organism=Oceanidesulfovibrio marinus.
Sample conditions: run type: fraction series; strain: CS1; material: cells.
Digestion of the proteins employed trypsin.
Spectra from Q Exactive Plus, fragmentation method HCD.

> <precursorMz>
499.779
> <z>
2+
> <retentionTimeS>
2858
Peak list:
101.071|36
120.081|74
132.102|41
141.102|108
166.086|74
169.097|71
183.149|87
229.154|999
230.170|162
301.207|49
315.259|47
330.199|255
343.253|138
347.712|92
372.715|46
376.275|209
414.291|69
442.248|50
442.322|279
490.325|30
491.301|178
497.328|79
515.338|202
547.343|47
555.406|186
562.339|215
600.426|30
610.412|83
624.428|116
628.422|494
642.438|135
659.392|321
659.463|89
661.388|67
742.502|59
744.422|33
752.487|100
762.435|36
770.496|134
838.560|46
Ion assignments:
* 166.086 = y1 +F
* 490.325 = b2 +[TMT6plex]-FI
* 547.343 = b3 +G
* 661.388 = b4 +N
* 762.435 = b5 +T
* 744.422 = b5-H2O
* 120.081 = imm(F)
* 230.170 = whole tag
Interpretation: [TMT6plex]-FIGNTAF - likely, 80%
Precursor neutral mass: 997.543 Da